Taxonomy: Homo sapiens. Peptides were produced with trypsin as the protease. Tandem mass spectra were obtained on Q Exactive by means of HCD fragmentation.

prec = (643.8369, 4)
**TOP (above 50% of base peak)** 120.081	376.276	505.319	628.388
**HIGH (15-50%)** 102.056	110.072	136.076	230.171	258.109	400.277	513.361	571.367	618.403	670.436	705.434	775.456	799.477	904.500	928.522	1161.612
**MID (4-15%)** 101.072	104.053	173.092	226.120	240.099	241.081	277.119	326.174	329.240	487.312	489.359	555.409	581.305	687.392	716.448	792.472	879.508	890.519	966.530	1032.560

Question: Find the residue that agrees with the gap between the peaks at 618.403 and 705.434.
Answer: Between the peaks lies a gap of 87.031, matching serine (S), for which the residue mass is 87.032.

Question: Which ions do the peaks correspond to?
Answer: 376.276: y1+ +K[TMT6plex], 505.319: y2+ +E, 618.403: y3+ +L, 705.434: y4+ +S, 792.472: y5+ +S, 879.508: y6+ +S, 966.530: y7+ +S, 329.240: b1+ +[TMT6plex]-V, 400.277: b2+ +A, 513.361: b3+ +L, 628.388: b4+ +D, 775.456: b5+ +F, 904.500: b6+ +E, 1032.560: b7+ +Q, 1161.612: b8+ +E, 487.312: y2-H2O+, 173.092: int(AT), 240.099: int(EQ-H2O), 258.109: int(EQ), 277.119: int(FE), 101.072: imm. Q, 102.056: imm. E, 104.053: imm. M, 120.081: imm. F, 230.171: cleaved tag

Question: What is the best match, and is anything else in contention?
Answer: [TMT6plex]-VALDFEQEMATAASSSSLEK[TMT6plex] (prob. 99%)

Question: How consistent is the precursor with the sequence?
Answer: Expected m/z 643.8359; deviation +1.6 ppm.

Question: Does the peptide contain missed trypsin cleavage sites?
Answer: There are none.

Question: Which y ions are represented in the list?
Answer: y1, y2, y3, y4, y5, y6 and y7.

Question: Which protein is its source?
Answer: Actin, cytoplasmic 2 (ACTG1, P63261), residues 219 to 238 (not unique: other genes encoding it, 2).